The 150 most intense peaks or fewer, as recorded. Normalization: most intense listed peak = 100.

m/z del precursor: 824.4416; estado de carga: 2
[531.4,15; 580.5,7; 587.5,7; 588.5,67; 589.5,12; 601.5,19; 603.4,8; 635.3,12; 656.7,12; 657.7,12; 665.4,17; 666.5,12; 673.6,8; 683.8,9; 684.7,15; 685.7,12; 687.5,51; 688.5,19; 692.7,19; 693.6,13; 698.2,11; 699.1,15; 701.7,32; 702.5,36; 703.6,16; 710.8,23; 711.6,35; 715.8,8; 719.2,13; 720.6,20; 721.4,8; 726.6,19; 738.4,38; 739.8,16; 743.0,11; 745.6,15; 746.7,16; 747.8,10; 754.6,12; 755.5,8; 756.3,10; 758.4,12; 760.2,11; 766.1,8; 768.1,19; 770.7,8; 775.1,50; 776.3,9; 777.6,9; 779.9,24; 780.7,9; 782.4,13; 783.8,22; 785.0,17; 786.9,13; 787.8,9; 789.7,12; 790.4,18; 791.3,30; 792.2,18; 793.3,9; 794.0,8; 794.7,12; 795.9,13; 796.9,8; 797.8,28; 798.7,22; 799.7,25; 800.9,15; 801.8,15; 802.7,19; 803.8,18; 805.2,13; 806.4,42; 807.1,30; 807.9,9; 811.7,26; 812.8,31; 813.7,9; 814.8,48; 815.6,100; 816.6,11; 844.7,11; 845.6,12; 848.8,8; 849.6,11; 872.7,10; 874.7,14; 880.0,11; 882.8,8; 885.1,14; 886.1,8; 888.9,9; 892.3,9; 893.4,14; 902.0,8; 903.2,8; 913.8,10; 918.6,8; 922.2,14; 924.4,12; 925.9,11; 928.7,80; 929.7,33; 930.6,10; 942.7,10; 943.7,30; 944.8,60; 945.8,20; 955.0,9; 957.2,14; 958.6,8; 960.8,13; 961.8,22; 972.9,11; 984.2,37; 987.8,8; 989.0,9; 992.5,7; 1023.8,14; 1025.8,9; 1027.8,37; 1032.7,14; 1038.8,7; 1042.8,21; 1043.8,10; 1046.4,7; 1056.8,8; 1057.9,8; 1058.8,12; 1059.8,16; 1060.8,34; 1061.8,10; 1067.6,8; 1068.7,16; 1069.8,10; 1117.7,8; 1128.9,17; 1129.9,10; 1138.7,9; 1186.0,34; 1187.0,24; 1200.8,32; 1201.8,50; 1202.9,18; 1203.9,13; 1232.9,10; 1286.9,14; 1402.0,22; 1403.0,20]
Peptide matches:
* VFN[+0.9840]TGTVLQVGDGIAR (95%)
Modified residues: deamidation on N3; Molecular formula: C72H118N20O24; Matched intensity: 26%; Protein's organism: Selaginella moellendorffii; Neutral mass: 1646.869 Da; Order not shown by the fragments: L8-Q9, D12-R16
Peak annotations:
mz,ion
531.4,y5
588.5,y6
589.5,y6 M+1
603.4,b6-18
687.5,y7
688.5,y7 M+1
701.7,y14(2+)
702.5,b7-18
720.6,b7
721.4,b7 M+1
766.1,y15-18(2+)
775.1,y15(2+)
928.7,y9
929.7,y9 M+1
961.8,b9
1027.8,y10
1060.8,b10
1061.8,b10 M+1
1117.7,b11
1128.9,y11
1129.9,y11 M+1
1186.0,y12
1187.0,y12 M+1
1286.9,y13
1402.0,y14
1403.0,y14 M+1

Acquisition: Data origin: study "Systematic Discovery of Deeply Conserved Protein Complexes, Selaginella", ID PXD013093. Species sampled: Selaginella moellendorffii. Conditions of this sample: run type: fraction series; material: green tissue; extract: native protein extract, size exclusion chromatography; fraction: SEC fraction 12. Proteins were digested with trypsin. Measurements were performed with Orbitrap Fusion Lumos as the instrument. Low-resolution MS/MS; allow 0.5 m/z on fragment masses.